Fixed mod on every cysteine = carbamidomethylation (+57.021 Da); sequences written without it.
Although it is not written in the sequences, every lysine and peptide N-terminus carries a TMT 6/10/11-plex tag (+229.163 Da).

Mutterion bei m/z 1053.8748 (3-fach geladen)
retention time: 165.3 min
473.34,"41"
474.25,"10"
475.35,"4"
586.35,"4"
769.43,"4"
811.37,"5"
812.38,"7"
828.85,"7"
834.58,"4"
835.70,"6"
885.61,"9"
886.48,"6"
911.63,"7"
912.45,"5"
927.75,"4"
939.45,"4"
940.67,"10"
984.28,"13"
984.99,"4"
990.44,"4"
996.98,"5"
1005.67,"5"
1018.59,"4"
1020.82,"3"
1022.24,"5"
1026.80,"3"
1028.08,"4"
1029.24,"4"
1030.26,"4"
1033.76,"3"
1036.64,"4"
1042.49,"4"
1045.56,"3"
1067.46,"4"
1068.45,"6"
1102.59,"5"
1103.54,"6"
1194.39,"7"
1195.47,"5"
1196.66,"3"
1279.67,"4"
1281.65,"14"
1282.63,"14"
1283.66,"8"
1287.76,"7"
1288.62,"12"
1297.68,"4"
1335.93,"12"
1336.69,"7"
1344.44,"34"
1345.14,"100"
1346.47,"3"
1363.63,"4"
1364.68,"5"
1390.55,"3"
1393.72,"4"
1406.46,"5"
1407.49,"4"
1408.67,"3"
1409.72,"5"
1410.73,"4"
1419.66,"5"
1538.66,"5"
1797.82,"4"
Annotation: y2 +PK = 473.34; y3 +L = 586.35; y6 +GNQ = 885.61; y7 +C = 1045.56; y8 +G = 1102.59; y11 +GGF = 1363.63; y24²⁺ = 1345.14; b7 = 939.45; b8 +Q = 1067.46; b10 +TL = 1281.65; b12 +GA = 1409.72; b16²⁺ = 927.75; b24²⁺ = 1344.44; y10-H2O = 1288.62; y24-H2O²⁺ or b24-NH3²⁺ = 1335.93; y2+i = 474.25; y6+i = 886.48; b10+i = 1282.63; b12+i = 1410.73
Match: QNPAEGLQTLGAQMQGGFGCGNQLPK (prob. 99%)
Modifications: only the fixed ones; Monoisotopic mass: 3158.6007 Da; Error: +0.6 ppm; Share of listed intensity explained: 56%; Backbone bonds with an ion: 12 of 25; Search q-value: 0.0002; Protein match: Histone-lysine N-methyltransferase 2C (KMT2C, Q8NEZ4); Residues: 3814-3839; Organism: Homo sapiens; Neutral mass: 3158.603 Da; Order not fixed by the main ion series: Q1-N2, P3-L7, T9-L10, G11-A12, Q13-Q15, G17-F18, G21-Q23, P25-K26

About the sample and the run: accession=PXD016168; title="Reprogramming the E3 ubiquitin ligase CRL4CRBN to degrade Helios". Species of origin: Homo sapiens. Proteins were cut into peptides with trypsin. Acquisition: CID on Orbitrap Fusion Lumos. Fragments were measured at unit resolution, so match them within 0.5 m/z.